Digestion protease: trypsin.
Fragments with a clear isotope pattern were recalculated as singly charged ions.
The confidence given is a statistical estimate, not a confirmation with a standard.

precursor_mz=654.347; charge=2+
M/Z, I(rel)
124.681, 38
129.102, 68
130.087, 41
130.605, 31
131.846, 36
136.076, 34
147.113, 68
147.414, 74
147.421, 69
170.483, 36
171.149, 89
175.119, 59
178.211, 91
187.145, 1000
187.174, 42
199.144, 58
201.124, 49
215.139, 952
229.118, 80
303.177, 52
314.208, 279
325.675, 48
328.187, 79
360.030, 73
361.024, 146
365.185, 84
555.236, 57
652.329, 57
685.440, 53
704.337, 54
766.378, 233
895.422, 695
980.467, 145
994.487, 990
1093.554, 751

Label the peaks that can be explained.
mz,ion
129.102,y1-H2O
130.087,y1-NH3
147.113,y1
171.149,int(VV-CO)
187.145,a2
199.144,int(VV)
201.124,int(SI)
215.139,b2
229.118,int(VE)
314.208,b3
328.187,int(VVE)
365.185,y3
652.329,y6
766.378,y7
895.422,y8
994.487,y9
1093.554,y10

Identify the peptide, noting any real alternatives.
TLVVENSSISMK [0.99]

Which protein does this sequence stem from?
Uncharacterized protein LOC113505117 isoform X1 (LOC113505117, A0A7E5WTG4, Trichoplusia ni), residues 681 to 692; it is shared, with other genes numbering 1.

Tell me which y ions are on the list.
y1, y3, y6, y7, y8, y9 and y10.

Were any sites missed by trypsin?
Missed cleavages: none.